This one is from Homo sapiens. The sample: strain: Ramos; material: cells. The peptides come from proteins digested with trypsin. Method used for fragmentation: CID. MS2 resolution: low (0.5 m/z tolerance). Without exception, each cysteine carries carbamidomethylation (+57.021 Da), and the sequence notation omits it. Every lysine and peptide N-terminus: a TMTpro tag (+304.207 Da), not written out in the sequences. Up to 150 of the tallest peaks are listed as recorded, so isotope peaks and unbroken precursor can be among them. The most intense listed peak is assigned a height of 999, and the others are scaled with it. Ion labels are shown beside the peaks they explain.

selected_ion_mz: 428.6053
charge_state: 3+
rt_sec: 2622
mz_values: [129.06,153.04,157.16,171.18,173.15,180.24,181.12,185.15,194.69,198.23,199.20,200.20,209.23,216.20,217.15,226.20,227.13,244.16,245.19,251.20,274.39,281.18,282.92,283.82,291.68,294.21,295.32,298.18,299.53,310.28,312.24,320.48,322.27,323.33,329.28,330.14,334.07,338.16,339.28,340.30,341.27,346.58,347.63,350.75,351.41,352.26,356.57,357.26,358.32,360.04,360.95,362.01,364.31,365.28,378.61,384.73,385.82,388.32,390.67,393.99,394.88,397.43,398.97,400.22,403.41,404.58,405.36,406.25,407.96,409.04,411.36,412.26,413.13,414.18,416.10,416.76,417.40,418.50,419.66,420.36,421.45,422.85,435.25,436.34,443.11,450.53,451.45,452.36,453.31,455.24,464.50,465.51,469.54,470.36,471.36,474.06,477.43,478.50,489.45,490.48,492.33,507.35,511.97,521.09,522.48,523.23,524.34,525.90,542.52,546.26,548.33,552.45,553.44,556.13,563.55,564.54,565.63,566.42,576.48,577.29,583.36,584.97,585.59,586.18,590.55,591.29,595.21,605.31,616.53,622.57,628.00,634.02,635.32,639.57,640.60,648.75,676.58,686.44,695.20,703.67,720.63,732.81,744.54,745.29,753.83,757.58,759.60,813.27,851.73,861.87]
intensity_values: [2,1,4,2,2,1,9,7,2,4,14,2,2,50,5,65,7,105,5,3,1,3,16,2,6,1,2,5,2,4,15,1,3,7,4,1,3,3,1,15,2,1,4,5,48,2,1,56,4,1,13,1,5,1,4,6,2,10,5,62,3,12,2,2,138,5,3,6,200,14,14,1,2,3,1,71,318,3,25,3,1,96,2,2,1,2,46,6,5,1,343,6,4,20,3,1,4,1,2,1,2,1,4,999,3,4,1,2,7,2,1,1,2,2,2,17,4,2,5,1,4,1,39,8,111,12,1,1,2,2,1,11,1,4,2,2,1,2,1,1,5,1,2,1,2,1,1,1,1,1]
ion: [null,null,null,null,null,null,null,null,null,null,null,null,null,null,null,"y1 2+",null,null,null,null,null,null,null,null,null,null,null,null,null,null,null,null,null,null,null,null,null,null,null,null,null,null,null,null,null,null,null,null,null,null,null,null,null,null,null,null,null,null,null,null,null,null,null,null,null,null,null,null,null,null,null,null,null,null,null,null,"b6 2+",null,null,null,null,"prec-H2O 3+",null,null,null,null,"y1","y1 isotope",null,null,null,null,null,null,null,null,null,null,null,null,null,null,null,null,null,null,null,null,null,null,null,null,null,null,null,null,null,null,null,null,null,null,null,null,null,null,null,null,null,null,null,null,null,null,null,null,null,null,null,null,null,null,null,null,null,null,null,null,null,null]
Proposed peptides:
#1 GAGLVMK | 0.80
#2 none of these | 0.20
Observed mass: 1282.794 Da